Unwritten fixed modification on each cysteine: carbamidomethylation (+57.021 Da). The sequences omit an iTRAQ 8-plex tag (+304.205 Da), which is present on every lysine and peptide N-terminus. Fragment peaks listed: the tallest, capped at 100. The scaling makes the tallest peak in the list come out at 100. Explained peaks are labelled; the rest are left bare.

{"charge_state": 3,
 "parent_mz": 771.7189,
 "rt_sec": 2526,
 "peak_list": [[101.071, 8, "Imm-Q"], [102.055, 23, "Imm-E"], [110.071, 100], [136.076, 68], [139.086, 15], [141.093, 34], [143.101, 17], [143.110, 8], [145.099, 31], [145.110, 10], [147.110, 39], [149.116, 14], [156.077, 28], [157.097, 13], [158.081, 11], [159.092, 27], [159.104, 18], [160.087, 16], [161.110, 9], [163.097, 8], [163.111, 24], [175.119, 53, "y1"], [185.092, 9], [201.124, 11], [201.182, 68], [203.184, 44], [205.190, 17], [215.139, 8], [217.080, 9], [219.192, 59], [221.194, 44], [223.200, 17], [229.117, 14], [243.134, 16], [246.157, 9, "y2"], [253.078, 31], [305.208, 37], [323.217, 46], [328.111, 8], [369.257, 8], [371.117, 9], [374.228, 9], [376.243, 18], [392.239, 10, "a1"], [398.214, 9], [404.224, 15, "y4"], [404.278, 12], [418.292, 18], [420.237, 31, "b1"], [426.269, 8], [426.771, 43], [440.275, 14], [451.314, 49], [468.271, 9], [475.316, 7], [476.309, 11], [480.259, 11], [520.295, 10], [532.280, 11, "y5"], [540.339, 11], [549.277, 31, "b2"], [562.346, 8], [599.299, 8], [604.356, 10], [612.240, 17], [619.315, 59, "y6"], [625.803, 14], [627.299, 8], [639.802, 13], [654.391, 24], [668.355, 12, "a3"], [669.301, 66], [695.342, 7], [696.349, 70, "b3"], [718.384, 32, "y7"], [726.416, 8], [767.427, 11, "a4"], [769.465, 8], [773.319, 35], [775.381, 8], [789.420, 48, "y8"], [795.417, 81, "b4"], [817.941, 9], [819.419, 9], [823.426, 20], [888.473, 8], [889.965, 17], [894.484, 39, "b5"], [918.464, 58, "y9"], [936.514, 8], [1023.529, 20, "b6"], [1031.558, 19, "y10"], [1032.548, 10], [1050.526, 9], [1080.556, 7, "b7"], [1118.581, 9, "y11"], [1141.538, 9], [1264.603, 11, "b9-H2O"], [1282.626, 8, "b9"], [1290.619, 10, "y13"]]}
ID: DEFVVEGN[Deamidated]SIEAVSQSAAR [probable]
Modifications: deamidation on N8 | Molecular formula: C91[13C]7H157N26[15N]O37 | Theoretical neutral mass: 2312.1439 Da | Intensity explained: 31% | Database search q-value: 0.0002 | Protein's organism: Penaeus vannamei | Residues whose order the peaks leave open: S16-A17

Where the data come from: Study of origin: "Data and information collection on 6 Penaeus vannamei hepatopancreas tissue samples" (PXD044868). The origin of the sample is Penaeus vannamei. The proteins were cleaved with trypsin. The spectra were recorded on Q Exactive HF.